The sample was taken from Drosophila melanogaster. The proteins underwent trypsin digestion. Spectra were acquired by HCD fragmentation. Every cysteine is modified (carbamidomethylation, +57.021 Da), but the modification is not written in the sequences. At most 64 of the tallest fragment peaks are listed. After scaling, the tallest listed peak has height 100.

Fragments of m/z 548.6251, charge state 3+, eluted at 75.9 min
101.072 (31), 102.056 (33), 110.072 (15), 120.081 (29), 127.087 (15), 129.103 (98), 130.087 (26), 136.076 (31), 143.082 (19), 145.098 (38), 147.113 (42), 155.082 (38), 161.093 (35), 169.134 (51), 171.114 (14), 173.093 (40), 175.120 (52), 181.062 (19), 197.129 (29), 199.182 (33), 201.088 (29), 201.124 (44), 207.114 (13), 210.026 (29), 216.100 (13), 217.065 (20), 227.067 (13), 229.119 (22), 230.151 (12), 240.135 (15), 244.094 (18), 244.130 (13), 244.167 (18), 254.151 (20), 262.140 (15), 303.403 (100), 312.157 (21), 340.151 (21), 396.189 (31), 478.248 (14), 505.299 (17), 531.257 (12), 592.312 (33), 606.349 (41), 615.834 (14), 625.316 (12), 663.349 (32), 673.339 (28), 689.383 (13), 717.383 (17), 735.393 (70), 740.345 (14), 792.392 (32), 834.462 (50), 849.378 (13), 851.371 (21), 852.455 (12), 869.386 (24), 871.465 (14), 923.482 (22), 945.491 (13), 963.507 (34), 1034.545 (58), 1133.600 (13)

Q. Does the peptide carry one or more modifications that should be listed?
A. No, there is none to report.

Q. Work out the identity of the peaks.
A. 129.103 is y1-H2O | 735.393 is y6 | 1034.545 is y9 | 834.462 is y7 | 147.113 is y1 | 606.349 is y5 | 963.507 is y8 | 102.056 is imm. E | 592.312 is b6-H2O | 792.392 is b8-H2O | 663.349 is b7-H2O | 101.072 is a1 | 396.189 is b4-H2O | 130.087 is y1-NH3 | 340.151 is b3-NH3 | 254.151 is internal GPV | 244.094 is b2 | 717.383 is y6-H2O | 505.299 is y4 | 615.834 is y11++ | 227.067 is b2-NH3 | 216.100 is a2 | 945.491 is y8-H2O | 1133.600 is y10

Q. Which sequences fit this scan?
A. QDLGPVAEVETTKEK
Chance of being right: 0.99

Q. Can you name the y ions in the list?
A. y1, y4, y5, y6, y7, y8, y9, y10 and y11.

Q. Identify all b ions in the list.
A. b2.